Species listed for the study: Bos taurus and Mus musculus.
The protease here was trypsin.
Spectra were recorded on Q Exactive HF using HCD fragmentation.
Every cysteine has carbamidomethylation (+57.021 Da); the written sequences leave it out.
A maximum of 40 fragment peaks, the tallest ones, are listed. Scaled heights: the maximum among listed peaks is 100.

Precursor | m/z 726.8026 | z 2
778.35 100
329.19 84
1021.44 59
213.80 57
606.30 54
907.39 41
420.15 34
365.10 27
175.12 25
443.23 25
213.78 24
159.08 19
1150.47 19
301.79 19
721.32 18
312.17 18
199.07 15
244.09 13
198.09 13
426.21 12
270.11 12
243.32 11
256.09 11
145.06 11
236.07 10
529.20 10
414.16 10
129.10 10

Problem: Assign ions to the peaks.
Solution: y1 = 175.12; y3 = 329.19; y4 = 443.23; y5 = 606.30; y6 = 721.32; y7 = 778.35; y8 = 907.39; y9 = 1021.44; y10 = 1150.47; b2 = 159.08; y3-NH3 = 312.17; y4-NH3 = 426.21; b3-H2O = 198.09; b5-H2O = 414.16; internal-SG = 145.06; internal-EN = 244.09

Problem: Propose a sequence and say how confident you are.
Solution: ASGSENEGDYNPGR
How sure: 0.99

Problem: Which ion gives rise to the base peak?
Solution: The peak at m/z 778.35 is the ion y7, which here means the last 7 residues (GDYNPGR), charge 1+.

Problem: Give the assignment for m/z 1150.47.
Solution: Ion y10 is the peak at m/z 1150.47: the last 10 residues (ENEGDYNPGR), charge 1+.

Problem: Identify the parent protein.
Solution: DNA topoisomerase 2-beta (Top2b, Q64511, Mus musculus), residues 1536 to 1549 (other genes whose proteins hold it: 1).

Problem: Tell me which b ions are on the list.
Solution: b2.